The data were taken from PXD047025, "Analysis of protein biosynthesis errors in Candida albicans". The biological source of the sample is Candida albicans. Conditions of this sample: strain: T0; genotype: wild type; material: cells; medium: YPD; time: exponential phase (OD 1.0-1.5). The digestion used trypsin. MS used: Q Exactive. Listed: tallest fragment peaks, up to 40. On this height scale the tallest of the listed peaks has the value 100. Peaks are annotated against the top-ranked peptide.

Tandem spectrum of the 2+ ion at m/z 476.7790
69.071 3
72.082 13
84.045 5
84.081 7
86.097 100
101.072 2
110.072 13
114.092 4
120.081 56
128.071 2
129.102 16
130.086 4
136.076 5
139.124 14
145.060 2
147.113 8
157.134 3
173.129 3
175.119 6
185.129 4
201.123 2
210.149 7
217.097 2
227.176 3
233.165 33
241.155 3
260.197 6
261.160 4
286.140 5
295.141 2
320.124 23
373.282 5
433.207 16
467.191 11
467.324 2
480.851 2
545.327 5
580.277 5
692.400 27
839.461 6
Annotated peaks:
ion	m/z
y1	147.11
y2	260.20
y3	373.28
y4	545.33
y5	692.40
y6	839.46
b2	261.16
b4	580.28
y1-H2O	129.10
y1-NH3	130.09
a2	233.17
internal-LL	227.18
internal-D(+57.02)L	286.14
internal-FD(+57.02)	320.12
internal-FD(+57.02)L	433.21
internal-FFD(+57.02)	467.19
K-NH3 immonium	84.08
L/I immonium	86.10
F immonium	120.08
Top candidate: LFFD(+57.02)LLK
Estimated confidence: good, 90%
Next best: nothing close
Mods: carbamidomethylation on D4
Chemical formula: C48H73N9O11
Matched intensity: 78%
Backbone bonds with an ion: 6 of 6
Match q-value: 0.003
Order not fixed by the main ion series: none